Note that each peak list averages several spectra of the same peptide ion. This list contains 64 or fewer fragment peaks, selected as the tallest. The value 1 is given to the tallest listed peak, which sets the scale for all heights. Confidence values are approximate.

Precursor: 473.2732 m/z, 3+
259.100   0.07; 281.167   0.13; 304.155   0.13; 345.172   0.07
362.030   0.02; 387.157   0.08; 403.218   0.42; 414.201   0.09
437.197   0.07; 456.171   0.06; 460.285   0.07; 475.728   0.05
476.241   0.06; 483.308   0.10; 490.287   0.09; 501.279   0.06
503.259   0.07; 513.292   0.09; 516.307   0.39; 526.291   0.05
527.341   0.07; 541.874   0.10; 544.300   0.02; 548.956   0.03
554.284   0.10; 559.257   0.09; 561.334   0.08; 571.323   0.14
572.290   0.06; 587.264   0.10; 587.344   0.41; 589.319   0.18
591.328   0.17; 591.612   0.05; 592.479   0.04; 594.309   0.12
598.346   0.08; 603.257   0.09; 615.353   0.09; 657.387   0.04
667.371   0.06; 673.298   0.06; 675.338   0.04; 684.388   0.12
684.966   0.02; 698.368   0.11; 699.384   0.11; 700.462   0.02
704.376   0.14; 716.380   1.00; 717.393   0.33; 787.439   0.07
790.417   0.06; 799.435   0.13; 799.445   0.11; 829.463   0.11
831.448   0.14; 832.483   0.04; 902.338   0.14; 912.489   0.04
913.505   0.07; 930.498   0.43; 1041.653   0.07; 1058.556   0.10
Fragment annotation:
y2	304.155
y3	403.218
int VFQT	476.241
y4	516.307
a5	561.334
b5-H2O	571.323
b5-NH3	572.290
y5	587.344
b5	589.319
y10-H2O 2+	594.309
b6-H2O	684.388
y6-H2O	698.368
y6	716.380
y6 iso1	717.393
y7	829.463
b7	831.448
y8-H2O	912.489
y8-NH3	913.505
y8	930.498
y9	1058.556
Ranked matches:
1. LVFQTLEAIVER: 0.99
Modified residues: none
Chemical formula: C65H108N16O19
Bonds covered: 8 of 11
Order not fixed by the main ion series: L1-F3, E11-R12

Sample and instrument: Species: Zea mays. Fragmentation type: CID.